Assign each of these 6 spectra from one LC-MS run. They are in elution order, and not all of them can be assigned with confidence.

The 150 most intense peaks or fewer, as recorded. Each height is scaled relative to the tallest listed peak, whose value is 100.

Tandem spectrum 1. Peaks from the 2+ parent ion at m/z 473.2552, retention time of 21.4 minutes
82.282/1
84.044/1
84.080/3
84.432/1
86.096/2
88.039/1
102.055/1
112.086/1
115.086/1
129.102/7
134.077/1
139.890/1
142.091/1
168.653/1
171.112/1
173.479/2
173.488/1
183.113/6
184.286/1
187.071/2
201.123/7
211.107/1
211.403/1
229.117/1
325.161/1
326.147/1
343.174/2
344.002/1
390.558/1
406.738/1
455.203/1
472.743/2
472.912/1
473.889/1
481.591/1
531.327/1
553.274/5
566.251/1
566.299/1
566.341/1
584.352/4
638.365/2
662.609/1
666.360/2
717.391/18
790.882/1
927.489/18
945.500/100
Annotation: -
Putative peptide: not identified

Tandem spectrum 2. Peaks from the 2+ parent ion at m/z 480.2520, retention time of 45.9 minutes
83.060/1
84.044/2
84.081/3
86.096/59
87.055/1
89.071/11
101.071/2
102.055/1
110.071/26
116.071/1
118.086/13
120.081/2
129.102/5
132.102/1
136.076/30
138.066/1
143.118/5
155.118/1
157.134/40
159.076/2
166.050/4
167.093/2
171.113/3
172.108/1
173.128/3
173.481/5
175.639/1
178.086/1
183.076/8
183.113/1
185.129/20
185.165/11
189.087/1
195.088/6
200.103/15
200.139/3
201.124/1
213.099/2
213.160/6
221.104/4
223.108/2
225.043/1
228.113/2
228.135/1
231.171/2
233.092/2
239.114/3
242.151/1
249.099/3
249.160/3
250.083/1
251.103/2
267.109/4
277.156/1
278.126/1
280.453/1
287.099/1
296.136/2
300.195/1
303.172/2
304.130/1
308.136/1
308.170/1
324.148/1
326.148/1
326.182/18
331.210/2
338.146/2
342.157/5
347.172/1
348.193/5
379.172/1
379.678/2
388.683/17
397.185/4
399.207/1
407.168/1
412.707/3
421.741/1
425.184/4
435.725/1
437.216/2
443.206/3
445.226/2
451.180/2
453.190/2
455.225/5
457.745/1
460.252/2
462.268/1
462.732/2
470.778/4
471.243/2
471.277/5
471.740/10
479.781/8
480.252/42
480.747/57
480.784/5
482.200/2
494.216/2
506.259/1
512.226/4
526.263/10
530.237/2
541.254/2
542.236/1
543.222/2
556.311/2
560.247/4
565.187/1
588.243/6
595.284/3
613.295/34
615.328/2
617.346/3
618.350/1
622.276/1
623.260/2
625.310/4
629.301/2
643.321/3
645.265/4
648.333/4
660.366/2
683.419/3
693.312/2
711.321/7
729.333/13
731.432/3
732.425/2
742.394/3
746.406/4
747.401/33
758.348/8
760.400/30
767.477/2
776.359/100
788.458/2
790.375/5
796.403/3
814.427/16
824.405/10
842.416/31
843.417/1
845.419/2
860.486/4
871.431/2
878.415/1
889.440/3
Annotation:
| m/z | ion |
|---|---|
| 84.04 | imm. Q-NH3 |
| 86.10 | imm. L/I |
| 101.07 | imm. Q |
| 110.07 | imm. H |
| 118.09 | y(1) |
| 120.08 | imm. F |
| 172.11 | a(2) |
| 183.08 | b(2)-NH3 |
| 200.10 | b(2) |
| 213.16 | y(2)-H2O |
| 231.17 | y(2) |
| 278.13 | int GHT-H2O |
| 296.14 | int GHT |
| 300.20 | y(3)-H2O |
| 308.14 | int HTS-H2O |
| 326.15 | int HTS |
| 342.16 | int FGH |
| 347.17 | b(3) |
| 412.71 | b(8)-H2O(2+) |
| 435.73 | y(8)-H2O(2+) |
| 443.21 | int FGHT |
| 471.24 | p-H2O(2+) |
| 471.74 | p-NH3(2+) |
| 480.25 | p(2+) |
| 541.25 | b(5) |
| 556.31 | y(5) |
| 711.32 | b(7)-H2O |
| 729.33 | b(7) |
| 742.39 | y(7)-H2O |
| 760.40 | y(7) |
| 814.43 | a(8) |
| 824.41 | b(8)-H2O |
| 842.42 | b(8) |
| 843.42 | b(8) iso1 |
| 871.43 | y(8)-NH3 |
Putative peptide: AQFGHTSIV
Confidence: high, 99%
Backbone bonds with an ion: 6 of 8
Looks chimeric with: ALYSAEHGL/2 at m/z 480.74, with y(1) 132.10, b(2) 185.13, y(3) 326.18, b(3) 348.19, y(4) 455.23, b(5) 506.26, y(5) 526.26, y(6) 613.30, y(7) 776.36, y(8) 889.44

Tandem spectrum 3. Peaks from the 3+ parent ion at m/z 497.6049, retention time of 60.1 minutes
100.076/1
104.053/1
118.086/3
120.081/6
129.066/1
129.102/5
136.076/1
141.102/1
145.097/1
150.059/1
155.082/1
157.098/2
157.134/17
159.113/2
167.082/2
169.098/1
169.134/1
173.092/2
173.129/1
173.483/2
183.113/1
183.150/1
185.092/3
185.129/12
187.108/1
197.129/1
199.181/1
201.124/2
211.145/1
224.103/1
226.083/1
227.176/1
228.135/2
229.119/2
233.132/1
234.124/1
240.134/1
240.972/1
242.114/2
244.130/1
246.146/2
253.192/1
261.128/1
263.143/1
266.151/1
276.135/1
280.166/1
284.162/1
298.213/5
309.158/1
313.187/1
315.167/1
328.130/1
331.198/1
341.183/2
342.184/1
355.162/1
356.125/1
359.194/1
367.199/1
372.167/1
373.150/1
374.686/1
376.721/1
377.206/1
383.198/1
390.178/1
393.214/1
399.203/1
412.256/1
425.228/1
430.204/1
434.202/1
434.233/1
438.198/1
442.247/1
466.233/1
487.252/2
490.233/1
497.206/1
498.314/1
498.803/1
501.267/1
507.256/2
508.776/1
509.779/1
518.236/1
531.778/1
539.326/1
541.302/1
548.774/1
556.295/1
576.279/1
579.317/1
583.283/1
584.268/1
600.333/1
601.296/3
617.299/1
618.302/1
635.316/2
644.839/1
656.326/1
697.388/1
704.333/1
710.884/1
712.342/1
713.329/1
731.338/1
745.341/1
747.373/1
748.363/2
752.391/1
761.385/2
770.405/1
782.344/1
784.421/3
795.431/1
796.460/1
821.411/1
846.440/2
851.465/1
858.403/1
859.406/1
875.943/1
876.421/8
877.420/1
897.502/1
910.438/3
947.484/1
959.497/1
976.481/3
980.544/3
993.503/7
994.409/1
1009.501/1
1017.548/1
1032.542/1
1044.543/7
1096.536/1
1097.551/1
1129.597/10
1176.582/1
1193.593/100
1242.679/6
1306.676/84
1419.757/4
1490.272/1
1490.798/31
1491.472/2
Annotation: -
Putative peptide: none found

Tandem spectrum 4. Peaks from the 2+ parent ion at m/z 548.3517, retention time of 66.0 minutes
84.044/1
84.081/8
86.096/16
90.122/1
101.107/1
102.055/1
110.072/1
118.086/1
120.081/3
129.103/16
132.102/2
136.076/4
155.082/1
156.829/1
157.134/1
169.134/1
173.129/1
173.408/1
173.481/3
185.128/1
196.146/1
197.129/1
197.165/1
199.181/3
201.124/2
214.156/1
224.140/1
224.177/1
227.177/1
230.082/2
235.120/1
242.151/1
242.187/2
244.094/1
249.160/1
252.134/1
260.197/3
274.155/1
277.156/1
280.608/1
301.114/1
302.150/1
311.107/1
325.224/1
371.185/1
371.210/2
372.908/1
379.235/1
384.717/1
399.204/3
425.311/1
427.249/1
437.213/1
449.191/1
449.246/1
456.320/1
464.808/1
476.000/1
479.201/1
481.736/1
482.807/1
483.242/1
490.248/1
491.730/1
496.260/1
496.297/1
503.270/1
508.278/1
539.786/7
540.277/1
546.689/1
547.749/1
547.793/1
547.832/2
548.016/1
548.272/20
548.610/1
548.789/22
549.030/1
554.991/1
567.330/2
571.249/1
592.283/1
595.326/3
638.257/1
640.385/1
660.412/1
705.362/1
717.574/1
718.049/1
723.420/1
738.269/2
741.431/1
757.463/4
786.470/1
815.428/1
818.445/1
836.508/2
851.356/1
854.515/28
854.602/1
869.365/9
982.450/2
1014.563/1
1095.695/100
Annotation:
| m/z | ion |
|---|---|
| 84.08 | imm. K-NH3 |
| 86.10 | imm. L/I |
| 101.11 | a(1) |
| 120.08 | imm. F |
| 132.10 | y(1) |
| 224.18 | b(2)-H2O |
| 242.19 | b(2) |
| 252.13 | int PPG |
| 260.20 | y(2) |
| 302.15 | int PGF |
| 325.22 | int PVK |
| 379.24 | y(7)(2+) |
| 399.20 | int PPGF |
| 456.32 | y(4) |
| 482.81 | b(9)(2+) |
| 496.26 | int PPGFP |
| 595.33 | int PPGFPV |
| 640.39 | b(6) |
| 660.41 | y(6) |
| 757.46 | y(7) |
| 836.51 | b(8) |
| 854.52 | y(8) |
| 1095.70 | p |
Putative peptide: KLPPGFPVKL
Confidence: fairly high, 85%
Backbone bonds with an ion: 6 of 9

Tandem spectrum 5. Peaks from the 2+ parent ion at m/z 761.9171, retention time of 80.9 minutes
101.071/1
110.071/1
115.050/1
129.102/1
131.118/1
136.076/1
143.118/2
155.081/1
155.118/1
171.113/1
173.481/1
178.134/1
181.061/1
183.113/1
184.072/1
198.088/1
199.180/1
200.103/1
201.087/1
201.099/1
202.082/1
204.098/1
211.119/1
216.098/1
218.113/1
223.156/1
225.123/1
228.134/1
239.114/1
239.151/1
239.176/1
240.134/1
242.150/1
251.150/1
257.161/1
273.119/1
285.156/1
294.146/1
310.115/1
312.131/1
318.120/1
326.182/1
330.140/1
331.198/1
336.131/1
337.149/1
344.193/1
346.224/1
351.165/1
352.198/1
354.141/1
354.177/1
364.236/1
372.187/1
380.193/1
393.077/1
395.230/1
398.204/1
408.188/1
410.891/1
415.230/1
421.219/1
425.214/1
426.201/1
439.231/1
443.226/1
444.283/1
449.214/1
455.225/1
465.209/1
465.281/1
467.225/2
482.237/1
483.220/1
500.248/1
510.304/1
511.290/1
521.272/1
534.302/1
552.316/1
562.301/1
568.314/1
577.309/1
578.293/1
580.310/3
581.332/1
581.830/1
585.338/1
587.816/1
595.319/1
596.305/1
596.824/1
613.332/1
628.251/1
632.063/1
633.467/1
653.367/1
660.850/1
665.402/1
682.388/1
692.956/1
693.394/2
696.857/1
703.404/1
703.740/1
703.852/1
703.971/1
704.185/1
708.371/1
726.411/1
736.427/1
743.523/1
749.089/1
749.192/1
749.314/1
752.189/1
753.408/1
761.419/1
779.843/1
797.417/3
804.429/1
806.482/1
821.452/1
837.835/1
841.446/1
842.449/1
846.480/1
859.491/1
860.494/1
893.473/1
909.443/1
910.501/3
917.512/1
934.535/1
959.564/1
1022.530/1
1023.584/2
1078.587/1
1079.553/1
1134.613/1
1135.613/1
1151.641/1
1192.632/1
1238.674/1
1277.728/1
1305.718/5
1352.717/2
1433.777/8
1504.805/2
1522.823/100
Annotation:
| m/z | ion |
|---|---|
| 101.07 | imm. Q |
| 110.07 | imm. H |
| 143.12 | a(2) |
| 171.11 | b(2) |
| 184.07 | int GGS-H2O |
| 200.10 | y(2)-H2O |
| 201.09 | y(2)-NH3 |
| 202.08 | int GGS |
| 218.11 | y(2) |
| 228.13 | b(3) |
| 257.16 | a(4) |
| 273.12 | int GSQ |
| 285.16 | b(4) |
| 330.14 | int GGSQ |
| 331.20 | y(3) |
| 336.13 | int DTH-H2O |
| 344.19 | a(5) |
| 352.20 | int THL |
| 354.14 | int DTH |
| 354.18 | b(5)-H2O |
| 364.24 | int HLL |
| 372.19 | b(5) |
| 444.28 | y(4) |
| 465.28 | int THLL |
| 467.23 | int IDTH |
| 482.24 | b(6)-H2O |
| 483.22 | b(6)-NH3 |
| 500.25 | b(6) |
| 585.34 | a(7) |
| 587.82 | b(12)-H2O(2+) |
| 595.32 | b(7)-H2O |
| 596.31 | b(7)-NH3 |
| 596.82 | b(12)(2+) |
| 613.33 | b(7) |
| 653.37 | b(13)(2+) |
| 682.39 | y(6) |
| 726.41 | b(8) |
| 753.41 | p-NH3(2+) |
| 797.42 | y(7) |
| 841.45 | b(9) |
| 842.45 | b(9) iso1 |
| 893.47 | y(8)-NH3 |
| 910.50 | y(8) |
| 1023.58 | y(9) |
| 1079.55 | b(11) |
| 1134.61 | y(10)-NH3 |
| 1151.64 | y(10) |
| 1192.63 | b(12) |
| 1238.67 | y(11) |
| 1277.73 | a(13) |
| 1305.72 | b(13) |
| 1352.72 | y(13) |
| 1433.78 | b(14) |
| 1522.82 | p |
Putative peptide: GLGGSQLIDTHLLQA
Confidence: high, 99%
Backbone bonds with an ion: 12 of 14

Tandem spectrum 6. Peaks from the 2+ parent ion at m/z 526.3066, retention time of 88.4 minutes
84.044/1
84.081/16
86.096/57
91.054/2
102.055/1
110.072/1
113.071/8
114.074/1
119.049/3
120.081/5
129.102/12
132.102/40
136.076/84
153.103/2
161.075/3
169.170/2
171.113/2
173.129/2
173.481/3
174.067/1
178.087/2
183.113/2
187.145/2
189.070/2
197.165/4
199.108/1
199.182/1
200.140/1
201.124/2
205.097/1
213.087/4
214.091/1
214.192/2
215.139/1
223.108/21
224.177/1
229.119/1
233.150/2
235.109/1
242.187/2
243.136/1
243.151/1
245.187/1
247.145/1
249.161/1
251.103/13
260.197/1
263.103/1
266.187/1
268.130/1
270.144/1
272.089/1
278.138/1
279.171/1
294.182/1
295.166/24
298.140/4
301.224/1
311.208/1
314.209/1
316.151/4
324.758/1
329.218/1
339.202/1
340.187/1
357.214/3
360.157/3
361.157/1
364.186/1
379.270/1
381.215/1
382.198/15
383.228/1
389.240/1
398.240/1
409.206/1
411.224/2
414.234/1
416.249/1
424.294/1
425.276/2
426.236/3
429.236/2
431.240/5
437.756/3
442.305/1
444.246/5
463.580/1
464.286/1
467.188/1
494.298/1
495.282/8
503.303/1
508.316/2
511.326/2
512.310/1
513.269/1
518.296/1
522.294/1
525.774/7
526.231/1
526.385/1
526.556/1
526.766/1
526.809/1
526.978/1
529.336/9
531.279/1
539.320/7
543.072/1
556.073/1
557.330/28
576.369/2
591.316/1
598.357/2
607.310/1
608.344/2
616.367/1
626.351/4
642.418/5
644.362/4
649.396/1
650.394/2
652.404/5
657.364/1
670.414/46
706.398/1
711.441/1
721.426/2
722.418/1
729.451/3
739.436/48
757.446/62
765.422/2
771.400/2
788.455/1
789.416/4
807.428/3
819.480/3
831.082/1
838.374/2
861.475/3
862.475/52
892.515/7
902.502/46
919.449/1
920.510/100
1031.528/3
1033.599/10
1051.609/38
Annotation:
| m/z | ion |
|---|---|
| 84.04 | imm. E-H2O |
| 84.08 | imm. K-NH3 |
| 86.10 | imm. L/I |
| 102.06 | imm. E |
| 132.10 | y(1) |
| 136.08 | imm. Y |
| 173.13 | int LS-CO |
| 183.11 | int LS-H2O |
| 201.12 | int LS |
| 214.19 | int LK-CO |
| 215.14 | int EL-CO |
| 223.11 | int SY-CO |
| 242.19 | int LK |
| 243.14 | int EL |
| 251.10 | int SY |
| 279.17 | b(5)(2+) |
| 295.17 | y(2) |
| 364.19 | y(3)-H2O |
| 382.20 | y(3) |
| 495.28 | y(4) |
| 529.34 | a(5) |
| 539.32 | b(5)-H2O |
| 557.33 | b(5) |
| 642.42 | a(6) |
| 652.40 | b(6)-H2O |
| 670.41 | b(6) |
| 729.45 | a(7) |
| 739.44 | b(7)-H2O |
| 757.45 | b(7) |
| 892.52 | a(8) |
| 902.50 | b(8)-H2O |
| 920.51 | b(8) |
| 1051.61 | p |
Putative peptide: SELKVLSYL
Confidence: fairly high, 85%
Backbone bonds with an ion: 4 of 8

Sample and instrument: The sample material stems from Homo sapiens. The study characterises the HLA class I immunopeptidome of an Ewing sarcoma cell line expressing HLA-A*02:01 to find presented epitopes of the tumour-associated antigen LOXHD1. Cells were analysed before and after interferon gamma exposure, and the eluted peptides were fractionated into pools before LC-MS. HLA-I complexes from SK-N-MC/HLA-A*02:01 cells were immunoprecipitated (bb7.2 then w6/32) and acid-eluted. Peptides were fractionated on monolithic C18 RP-HPLC into pools, then analysed label-free on an Orbitrap Fusion. Sample conditions: run type: fraction series; strain: SK-N-MC expressing HLA-A*02:01; material: cells; health: Ewing sarcoma; treatment: untreated; extract: HLA class I peptides (bb7.2 immunoprecipitation); fraction: 7. Digestion protocol: none (no protease). Data were collected on Orbitrap Fusion.